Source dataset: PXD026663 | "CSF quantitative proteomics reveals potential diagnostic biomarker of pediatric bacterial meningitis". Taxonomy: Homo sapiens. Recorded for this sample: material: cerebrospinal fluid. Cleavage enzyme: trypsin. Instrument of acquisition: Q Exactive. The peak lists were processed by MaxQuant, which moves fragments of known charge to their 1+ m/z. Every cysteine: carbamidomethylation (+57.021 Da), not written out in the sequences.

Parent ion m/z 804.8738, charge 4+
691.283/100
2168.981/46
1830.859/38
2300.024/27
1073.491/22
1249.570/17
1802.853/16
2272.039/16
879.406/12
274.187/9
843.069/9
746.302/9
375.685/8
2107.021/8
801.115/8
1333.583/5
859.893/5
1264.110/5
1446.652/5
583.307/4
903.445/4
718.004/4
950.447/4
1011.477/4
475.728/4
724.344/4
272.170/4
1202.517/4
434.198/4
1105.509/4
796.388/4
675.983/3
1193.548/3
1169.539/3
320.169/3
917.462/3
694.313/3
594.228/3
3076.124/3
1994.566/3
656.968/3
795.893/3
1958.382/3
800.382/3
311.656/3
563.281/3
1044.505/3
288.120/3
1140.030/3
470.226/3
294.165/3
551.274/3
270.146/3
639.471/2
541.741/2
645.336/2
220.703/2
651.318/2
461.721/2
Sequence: no reliable match